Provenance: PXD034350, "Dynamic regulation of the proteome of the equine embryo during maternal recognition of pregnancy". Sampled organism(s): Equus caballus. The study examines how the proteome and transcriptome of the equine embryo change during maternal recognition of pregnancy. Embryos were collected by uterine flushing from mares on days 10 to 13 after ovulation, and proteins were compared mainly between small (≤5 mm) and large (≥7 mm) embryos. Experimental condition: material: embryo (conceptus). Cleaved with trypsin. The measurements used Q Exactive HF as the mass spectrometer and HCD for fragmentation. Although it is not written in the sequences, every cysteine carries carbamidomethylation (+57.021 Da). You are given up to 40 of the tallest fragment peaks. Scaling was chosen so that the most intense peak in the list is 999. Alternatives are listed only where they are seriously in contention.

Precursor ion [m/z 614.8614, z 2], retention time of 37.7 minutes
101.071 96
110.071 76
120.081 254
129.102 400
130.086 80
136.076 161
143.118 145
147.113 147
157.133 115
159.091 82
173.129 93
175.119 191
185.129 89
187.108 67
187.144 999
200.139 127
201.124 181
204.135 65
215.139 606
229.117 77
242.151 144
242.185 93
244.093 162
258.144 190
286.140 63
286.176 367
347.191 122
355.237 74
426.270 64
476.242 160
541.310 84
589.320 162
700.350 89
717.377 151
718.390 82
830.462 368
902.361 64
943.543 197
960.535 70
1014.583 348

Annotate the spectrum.
| m/z | ion |
|---|---|
| 101.071 | imm. Q |
| 129.102 | y1-H2O |
| 130.086 | y1-NH3 |
| 147.113 | y1 |
| 157.133 | LA-CO internal |
| 185.129 | LA internal |
| 187.144 | a2 |
| 215.139 | b2 |
| 242.151 | LQ internal |
| 258.144 | y2-H2O |
| 286.176 | b3 |
| 347.191 | y3 |
| 355.237 | ILQ internal |
| 426.270 | AILQ internal |
| 589.320 | y5 |
| 700.350 | y6-NH3 |
| 717.377 | y6 |
| 830.462 | y7 |
| 943.543 | y8 |
| 1014.583 | y9 |

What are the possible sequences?
TLAILQIEAEK
Confidence in the match: almost certain, 99%
Close rivals: none

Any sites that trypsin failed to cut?
None.

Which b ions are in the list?
b2 and b3.